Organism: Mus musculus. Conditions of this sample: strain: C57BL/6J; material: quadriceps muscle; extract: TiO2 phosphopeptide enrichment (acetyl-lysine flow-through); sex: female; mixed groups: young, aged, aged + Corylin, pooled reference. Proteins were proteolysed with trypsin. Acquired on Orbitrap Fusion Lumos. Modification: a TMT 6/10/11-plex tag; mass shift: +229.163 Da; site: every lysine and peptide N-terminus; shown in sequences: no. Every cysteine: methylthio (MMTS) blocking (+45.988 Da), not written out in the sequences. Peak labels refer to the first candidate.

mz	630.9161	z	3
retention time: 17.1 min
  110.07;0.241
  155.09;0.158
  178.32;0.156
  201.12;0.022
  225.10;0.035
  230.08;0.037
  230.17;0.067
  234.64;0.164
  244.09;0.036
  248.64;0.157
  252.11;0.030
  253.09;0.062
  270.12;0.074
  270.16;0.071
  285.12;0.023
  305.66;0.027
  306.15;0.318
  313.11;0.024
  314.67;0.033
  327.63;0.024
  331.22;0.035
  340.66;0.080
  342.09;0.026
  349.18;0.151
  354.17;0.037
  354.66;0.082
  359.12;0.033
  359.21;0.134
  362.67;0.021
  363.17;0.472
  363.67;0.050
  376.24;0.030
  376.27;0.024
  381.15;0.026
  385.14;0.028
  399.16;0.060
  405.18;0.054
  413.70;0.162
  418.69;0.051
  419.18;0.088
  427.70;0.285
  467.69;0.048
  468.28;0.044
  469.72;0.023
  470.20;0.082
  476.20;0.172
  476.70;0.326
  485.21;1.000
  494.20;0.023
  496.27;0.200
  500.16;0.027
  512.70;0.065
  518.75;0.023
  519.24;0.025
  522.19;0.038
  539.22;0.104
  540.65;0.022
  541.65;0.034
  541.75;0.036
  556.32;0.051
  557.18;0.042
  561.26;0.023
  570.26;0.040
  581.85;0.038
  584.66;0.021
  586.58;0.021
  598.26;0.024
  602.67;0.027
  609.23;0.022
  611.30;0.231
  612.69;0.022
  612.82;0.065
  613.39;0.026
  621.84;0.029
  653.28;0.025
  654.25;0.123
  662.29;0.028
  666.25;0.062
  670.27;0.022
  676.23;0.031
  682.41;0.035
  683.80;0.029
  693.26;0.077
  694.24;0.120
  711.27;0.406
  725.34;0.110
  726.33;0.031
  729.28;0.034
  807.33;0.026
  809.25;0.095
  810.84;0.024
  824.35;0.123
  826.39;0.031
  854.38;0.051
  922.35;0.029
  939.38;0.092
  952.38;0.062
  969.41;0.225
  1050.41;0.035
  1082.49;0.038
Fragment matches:
m/z 270.12: y(2)
m/z 399.16: y(3)
m/z 470.20: y(4)
m/z 809.25: y(7)
m/z 359.21: b(1)
m/z 496.27: b(2)
m/z 248.64: b(2)^2
m/z 611.30: b(3)
m/z 306.15: b(3)^2
m/z 725.34: b(4)
m/z 363.17: b(4)^2
m/z 854.38: b(5)
m/z 427.70: b(5)^2
m/z 969.41: b(6)
m/z 485.21: b(6)^2
m/z 1082.49: b(7)
m/z 541.75: b(7)^2
m/z 570.26: b(8)^2
m/z 711.27: b(10)^2
m/z 252.11: y(2)-H2O
m/z 253.09: y(2)-NH3
m/z 381.15: y(3)-H2O
m/z 539.22: y(5)-H3PO4
m/z 654.25: y(6)-H3PO4
m/z 327.63: y(6)-H3PO4^2
m/z 824.35: y(8)-H3PO4
m/z 939.38: y(9)-H3PO4
m/z 354.17: b(4)-H2O^2
m/z 354.66: b(4)-NH3^2
m/z 418.69: b(5)-H2O^2
m/z 419.18: b(5)-NH3^2
m/z 952.38: b(6)-NH3
m/z 476.20: b(6)-H2O^2
m/z 476.70: b(6)-NH3^2
m/z 561.26: b(8)-H2O^2
m/z 662.29: b(10)-H3PO4^2
m/z 331.22: a(1)
m/z 468.28: a(2)
m/z 826.39: a(5)
m/z 598.26: prec-H3PO4^3
m/z 230.08: internal-DN
m/z 244.09: internal-NE
m/z 359.12: internal-DNE
m/z 110.07: immonium H
m/z 230.17: cleaved tag
Interpretation: EHDNEDLGDS(ph)AENH
P(correct): 99%
Competing matches: n/a
PTMs: phosphorylation on S10; Elemental formula: C69[13C]4H109N21[15N]O35P; Theoretical neutral mass: 1889.7268 Da; Precursor mass error: -0.2 ppm; Intensity explained: 70%; Cleavages seen: 11 of 13; Protein match: Histidine-rich calcium-binding protein (Hrc, Q9WVE4); Residues: 120-133; Organism: Mus musculus; Precursor neutral mass: 1889.726 Da; Peptide ends: one end was not made by the enzyme